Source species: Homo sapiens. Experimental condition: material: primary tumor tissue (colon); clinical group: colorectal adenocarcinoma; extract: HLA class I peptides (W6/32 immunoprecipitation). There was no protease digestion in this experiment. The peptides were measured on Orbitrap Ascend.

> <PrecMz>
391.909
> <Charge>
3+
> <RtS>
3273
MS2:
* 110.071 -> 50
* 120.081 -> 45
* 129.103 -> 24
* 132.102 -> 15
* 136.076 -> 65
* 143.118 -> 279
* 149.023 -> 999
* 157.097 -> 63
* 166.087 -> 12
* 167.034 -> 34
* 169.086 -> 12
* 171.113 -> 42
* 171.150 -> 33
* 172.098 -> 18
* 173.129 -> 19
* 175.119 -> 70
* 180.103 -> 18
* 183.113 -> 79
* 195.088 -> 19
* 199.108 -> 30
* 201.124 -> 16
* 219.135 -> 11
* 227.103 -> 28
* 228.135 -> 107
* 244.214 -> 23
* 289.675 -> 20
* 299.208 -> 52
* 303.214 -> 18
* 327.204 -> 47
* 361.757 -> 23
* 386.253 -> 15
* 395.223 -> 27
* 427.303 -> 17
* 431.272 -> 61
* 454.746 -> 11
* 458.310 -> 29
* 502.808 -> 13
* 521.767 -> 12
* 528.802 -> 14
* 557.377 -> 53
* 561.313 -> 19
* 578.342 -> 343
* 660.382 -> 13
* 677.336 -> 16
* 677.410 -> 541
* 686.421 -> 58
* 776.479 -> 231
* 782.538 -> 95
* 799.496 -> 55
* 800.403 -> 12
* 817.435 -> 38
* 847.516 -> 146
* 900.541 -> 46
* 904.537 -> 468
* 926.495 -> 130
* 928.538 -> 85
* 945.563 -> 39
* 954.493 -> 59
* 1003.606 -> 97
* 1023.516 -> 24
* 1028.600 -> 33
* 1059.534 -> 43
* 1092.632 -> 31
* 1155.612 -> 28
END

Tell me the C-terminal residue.
That is arginine (R).

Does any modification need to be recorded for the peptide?
None.

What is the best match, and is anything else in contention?
AVVGAVVFQKR
Match confidence: 99%

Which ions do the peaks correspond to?
imm. F	120.08
int(VG-CO)	129.10
a2	143.12
int(VG)	157.10
b2	171.11
y1	175.12
int(VGA)	228.14
y4++	289.68
a4	299.21
y2	303.21
b4	327.20
y3	431.27
y4-NH3	561.31
y4	578.34
y5-NH3	660.38
y5	677.41
y6	776.48
y7	847.52
y8	904.54
y9	1003.61

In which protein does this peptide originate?
Vesicular integral-membrane protein VIP36 (LMAN2, Q12907), residues 338 to 348.

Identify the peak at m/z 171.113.
The peak at m/z 171.113 is b2: the first 2 residues (AV), charge 1+.

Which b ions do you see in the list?
b2 and b4.

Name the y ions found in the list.
y1, y2, y3, y4, y5, y6, y7, y8 and y9.